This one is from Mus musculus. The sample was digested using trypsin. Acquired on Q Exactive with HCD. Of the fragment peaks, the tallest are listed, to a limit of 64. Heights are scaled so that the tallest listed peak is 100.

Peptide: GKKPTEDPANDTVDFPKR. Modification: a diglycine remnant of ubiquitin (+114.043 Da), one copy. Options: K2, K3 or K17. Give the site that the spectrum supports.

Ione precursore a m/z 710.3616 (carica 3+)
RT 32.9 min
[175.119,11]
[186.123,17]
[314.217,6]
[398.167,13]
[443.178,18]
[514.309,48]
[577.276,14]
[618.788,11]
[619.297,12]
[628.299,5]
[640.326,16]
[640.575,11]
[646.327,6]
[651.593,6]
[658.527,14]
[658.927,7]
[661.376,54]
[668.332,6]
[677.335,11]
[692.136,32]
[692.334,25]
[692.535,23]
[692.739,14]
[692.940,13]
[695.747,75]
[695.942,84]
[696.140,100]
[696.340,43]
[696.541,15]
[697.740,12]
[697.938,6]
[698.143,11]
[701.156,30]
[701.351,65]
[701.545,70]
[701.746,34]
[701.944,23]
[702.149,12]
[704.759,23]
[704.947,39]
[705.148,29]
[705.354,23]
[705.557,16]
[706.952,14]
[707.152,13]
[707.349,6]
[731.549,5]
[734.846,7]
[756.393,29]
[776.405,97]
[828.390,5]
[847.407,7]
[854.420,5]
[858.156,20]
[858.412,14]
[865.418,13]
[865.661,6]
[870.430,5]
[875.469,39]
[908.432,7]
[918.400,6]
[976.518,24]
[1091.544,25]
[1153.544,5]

For y3+ at 514.309, y4+ at 661.376 and y5+ at 776.405, K17 gives a match and placement on K3 gives none. The site that agrees with y3+ at 514.309, y4+ at 661.376 and y5+ at 776.405 is K17 and not K2. Localized to K17: GKKPTEDPANDTVDFPK[+114.0429]R.

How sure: 0.99
Fragment assignments: 776.405 y5+ | 661.376 y4+ | 514.309 y3+ | 875.469 y6+ | 756.393 b7+ | 1091.544 y8+ | 976.518 y7+ | 443.178 internal PTED | 186.123 b2+ | 577.276 b11++ | 398.167 internal DPAN | 677.335 b13++ | 175.119 y1+ | 618.788 b12-H2O++ | 908.432 y15++ | 734.846 b14++ | 314.217 b3+ | 668.332 b13-H2O++ | 1153.544 b11+